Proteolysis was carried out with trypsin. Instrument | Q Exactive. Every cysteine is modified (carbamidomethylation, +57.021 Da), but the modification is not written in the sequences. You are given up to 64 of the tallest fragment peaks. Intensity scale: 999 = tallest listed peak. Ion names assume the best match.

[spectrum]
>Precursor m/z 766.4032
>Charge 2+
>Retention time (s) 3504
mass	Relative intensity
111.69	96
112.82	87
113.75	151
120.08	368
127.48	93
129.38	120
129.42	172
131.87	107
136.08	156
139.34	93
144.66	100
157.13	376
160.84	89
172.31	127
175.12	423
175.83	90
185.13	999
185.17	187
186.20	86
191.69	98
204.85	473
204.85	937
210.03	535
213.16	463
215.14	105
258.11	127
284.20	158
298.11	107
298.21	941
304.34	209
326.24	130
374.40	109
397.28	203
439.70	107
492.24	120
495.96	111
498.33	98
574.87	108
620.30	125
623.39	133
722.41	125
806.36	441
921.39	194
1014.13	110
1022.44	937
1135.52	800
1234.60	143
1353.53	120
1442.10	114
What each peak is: 157.13 = a2, 175.12 = y1, 185.13 = b2, 185.17 = int. IV-CO, 213.16 = int. IV, 215.14 = int. IT, 258.11 = int. EQ, 284.20 = int. AIV, 298.21 = b3, 326.24 = int. IVI, 397.28 = b4, 492.24 = y4, 620.30 = y5, 806.36 = y7, 921.39 = y8, 1022.44 = y9, 1135.52 = y10, 1234.60 = y11
Candidate sequences:
- IAIVITDGEQTTDR | very strong, 99%
Modified residues: none
Formula: C64H110N18O25
Mass error: +1.9 ppm
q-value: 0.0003
Neutral mass: 1530.792 Da
Cleavage: one end was not made by the enzyme
Stretches of unproven order: I1-A2, G8-E9, T11-D13